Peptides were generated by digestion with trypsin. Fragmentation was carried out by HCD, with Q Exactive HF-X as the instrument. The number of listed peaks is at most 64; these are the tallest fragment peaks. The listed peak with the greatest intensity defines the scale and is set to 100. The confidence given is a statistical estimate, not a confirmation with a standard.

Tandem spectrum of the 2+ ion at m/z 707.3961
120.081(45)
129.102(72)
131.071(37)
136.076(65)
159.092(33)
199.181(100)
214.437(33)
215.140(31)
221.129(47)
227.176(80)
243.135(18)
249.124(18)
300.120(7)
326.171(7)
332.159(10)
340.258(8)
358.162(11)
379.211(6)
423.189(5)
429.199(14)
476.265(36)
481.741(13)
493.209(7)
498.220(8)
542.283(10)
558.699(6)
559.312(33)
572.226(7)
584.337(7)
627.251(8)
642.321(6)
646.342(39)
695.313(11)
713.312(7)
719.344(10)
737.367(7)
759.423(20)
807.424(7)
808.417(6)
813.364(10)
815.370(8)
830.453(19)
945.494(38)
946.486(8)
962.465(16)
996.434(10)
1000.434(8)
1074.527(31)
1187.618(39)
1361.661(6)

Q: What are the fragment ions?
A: 559.312 = y5; 646.342 = y6 +S; 759.423 = y7 +I; 830.453 = y8 +A; 945.494 = y9 +D; 1074.527 = y10 +E; 1187.618 = y11 +I; 227.176 = b2 +II; 340.258 = b3 +I; 584.337 = b5 +ED; 129.102 = y1-H2O; 542.283 = y5-NH3; 199.181 = a2; 300.120 = int PSD; 358.162 = int IED; 429.199 = int IEDA

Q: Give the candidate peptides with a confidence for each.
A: IIIEDAISPSDLK
Confidence: 99%
Alternative assignments: none

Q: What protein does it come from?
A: Multiple RNA-binding domain-containing protein 1, putative (PF3D7_1217200, A0A144A1F1), residues 128 to 140.

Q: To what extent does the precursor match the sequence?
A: Since the calculated m/z is 707.3954, the error works out to +1.0 ppm.